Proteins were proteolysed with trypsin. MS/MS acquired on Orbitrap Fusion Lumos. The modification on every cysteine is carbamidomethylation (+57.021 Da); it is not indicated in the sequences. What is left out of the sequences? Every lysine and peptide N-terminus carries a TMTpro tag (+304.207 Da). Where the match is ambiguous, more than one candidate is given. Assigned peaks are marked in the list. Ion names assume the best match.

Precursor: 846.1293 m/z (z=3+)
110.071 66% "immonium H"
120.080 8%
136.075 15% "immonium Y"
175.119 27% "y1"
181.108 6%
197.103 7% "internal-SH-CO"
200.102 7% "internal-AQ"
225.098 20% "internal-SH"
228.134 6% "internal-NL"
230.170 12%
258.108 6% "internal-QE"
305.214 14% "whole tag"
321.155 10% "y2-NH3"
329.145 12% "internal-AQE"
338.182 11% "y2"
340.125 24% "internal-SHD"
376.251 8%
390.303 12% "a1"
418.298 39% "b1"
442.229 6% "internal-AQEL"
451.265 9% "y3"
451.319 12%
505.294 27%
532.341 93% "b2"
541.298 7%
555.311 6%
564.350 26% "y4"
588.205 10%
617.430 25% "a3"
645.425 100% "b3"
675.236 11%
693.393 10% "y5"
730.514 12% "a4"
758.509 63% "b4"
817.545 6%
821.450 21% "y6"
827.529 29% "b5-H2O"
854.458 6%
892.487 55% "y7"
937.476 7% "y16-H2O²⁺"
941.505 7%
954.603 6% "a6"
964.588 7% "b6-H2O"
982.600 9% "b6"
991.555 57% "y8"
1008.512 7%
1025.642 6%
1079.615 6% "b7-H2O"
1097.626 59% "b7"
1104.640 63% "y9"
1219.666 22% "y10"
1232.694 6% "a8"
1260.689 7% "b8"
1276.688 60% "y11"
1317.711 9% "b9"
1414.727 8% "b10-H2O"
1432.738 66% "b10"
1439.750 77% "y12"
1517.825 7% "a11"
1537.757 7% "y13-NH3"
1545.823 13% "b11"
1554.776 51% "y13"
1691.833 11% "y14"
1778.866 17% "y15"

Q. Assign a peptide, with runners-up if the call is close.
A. INLLSHDYGDIVAQELLYR
Est. probability: 0.99

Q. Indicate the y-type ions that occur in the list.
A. y1, y2, y3, y4, y5, y6, y7, y8, y9, y10, y11, y12, y13, y14 and y15.

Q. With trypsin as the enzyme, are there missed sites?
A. Zero missed sites.